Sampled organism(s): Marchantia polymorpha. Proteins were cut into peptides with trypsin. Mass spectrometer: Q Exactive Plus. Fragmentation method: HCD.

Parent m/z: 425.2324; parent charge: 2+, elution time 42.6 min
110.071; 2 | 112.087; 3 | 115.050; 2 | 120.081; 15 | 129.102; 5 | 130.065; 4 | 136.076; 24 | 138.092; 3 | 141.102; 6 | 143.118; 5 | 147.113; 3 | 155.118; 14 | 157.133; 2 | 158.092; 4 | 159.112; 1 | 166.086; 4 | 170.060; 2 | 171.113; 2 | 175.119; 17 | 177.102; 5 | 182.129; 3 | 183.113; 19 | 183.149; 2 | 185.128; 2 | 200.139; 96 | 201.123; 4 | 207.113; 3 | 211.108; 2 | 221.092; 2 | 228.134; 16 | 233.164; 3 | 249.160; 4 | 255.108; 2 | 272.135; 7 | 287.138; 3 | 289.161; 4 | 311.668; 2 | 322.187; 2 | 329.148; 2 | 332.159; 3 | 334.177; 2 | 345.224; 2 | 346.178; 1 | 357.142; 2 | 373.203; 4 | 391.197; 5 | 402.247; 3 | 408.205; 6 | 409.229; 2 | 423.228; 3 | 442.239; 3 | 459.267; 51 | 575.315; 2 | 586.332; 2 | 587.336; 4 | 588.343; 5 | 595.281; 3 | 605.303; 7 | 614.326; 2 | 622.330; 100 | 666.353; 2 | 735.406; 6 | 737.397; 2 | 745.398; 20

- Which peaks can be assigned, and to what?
  y5 622.330
a2 200.139
y4 459.267
imm. Y 136.076
y1 175.119
b2 228.134
y5-NH3 605.303
y2-NH3 272.135
b3 391.197
internal-GL-CO 143.118
y2 289.161
y1-NH3 158.092
y3 402.247
y4-NH3 442.239
imm. R-NH3 112.087
internal-GL 171.113
b2-NH3 211.108
y5²⁺ 311.668
internal-YG 221.092
internal-LYG 334.177

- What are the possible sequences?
  NLYGLNR
ID confidence: firm, 99%

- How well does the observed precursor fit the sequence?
  Using the theoretical m/z of 425.2325, one obtains an error of -0.2 ppm.